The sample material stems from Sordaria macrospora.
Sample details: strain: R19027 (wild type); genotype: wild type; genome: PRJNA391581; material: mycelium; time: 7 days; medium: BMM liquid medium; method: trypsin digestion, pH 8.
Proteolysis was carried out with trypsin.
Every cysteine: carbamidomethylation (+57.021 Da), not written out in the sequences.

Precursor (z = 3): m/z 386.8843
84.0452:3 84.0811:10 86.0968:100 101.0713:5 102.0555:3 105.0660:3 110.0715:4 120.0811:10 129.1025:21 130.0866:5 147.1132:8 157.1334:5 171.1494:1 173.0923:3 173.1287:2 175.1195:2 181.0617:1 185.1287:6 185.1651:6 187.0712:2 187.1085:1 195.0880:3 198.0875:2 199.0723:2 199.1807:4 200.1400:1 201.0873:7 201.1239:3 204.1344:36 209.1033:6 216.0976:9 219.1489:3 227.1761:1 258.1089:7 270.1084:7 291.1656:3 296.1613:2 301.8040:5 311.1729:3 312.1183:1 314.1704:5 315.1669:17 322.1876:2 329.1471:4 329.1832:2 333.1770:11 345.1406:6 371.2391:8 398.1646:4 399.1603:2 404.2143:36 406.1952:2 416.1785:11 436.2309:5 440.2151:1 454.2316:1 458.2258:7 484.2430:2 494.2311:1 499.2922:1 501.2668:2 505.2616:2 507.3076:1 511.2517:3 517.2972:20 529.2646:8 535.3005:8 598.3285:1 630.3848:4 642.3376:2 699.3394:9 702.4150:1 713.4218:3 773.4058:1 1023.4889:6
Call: ISQEALLAEGK (confident)
Mods: none | Formula: C50H87N13O18 | Theoretical neutral mass: 1157.6292 Da | Mass error: +1.6 ppm | Matched intensity: 76% | Cleavages seen: 9 of 10 | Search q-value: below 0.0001 | Neutral mass: 1157.631 Da | Order not fixed by the main ion series: I1-S2
Peaks accounted for: 86.0968 -> immonium L/I; 204.1344 -> y2; 404.2143 -> y4; 129.1025 -> y1-H2O; 517.2972 -> y5; 315.1669 -> y3-H2O; 333.1770 -> y3; 416.1785 -> SQEA internal; 84.0811 -> immonium K-NH3; 216.0976 -> SQ internal; 529.2646 -> b5; 147.1132 -> y1; 458.2258 -> b4; 201.0873 -> EA internal; 258.1089 -> QE internal; 345.1406 -> SQE internal; 185.1287 -> AL internal; 101.0713 -> immonium Q; 130.0866 -> y1-NH3; 157.1334 -> AL-CO internal; 314.1704 -> EAL internal; 630.3848 -> y6; 329.1471 -> QEA internal; 199.1807 -> LL-CO internal; 511.2517 -> b5-H2O; 84.0452 -> immonium E-H2O; 173.0923 -> EA-CO internal; 311.1729 -> b3-H2O; 102.0555 -> immonium E; 201.1239 -> b2; 173.1287 -> a2; 329.1832 -> b3; 296.1613 -> EAL-H2O internal; 187.0712 -> EG internal; 198.0875 -> SQ-H2O internal; 501.2668 -> a5; 187.1085 -> y2-NH3; 440.2151 -> b4-H2O; 499.2922 -> y5-H2O; 227.1761 -> LL internal
Looks chimeric with: AHINVVVIGHVDSGK (4+), giving 209.1033 -> b2; 291.1656 -> y3; 322.1876 -> b3; 406.1952 -> y4; 436.2309 -> b4; 505.2616 -> y5; 535.3005 -> b5; 699.3394 -> y7